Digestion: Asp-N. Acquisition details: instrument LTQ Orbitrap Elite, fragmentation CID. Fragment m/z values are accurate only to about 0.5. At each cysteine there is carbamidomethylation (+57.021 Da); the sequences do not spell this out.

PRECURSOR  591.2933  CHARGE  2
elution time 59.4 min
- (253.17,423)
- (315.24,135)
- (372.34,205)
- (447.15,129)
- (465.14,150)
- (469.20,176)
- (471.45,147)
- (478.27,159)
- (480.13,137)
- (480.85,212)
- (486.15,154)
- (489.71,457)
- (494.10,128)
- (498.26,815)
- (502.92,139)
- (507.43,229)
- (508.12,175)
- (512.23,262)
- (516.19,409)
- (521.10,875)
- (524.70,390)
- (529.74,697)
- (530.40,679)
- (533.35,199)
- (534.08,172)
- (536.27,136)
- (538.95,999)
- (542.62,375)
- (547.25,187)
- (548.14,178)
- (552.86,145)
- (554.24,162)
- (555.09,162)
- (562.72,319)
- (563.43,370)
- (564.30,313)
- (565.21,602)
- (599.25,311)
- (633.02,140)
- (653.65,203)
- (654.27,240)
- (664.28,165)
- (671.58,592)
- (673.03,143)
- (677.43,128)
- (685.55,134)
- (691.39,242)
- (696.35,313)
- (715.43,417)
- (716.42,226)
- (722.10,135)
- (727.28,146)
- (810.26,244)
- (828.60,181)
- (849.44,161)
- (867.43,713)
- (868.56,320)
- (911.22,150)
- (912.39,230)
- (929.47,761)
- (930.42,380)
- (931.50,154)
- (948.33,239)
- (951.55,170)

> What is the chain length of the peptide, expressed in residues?
11 amino acid residues.

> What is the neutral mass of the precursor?
That works out to 1180.572 Da: (m/z − 1.00728) × 2.

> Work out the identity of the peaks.
  253.17 y2 +FS
  696.35 y6
  867.43 y8 +GN
  498.26 y9^2+ +Q
  315.24 b3 +DAQ
  486.15 b5 +GN
  599.25 b6 +I
  727.28 b7 +K
  929.47 b9 +TT
  538.95 b10^2+ +F
  849.44 y8-H2O
  469.20 b5-NH3
  912.39 b9-NH3
  868.56 y8 13C
  930.42 b9 13C

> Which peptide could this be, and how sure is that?
DAQGNIKTTFS [near certain, 99%]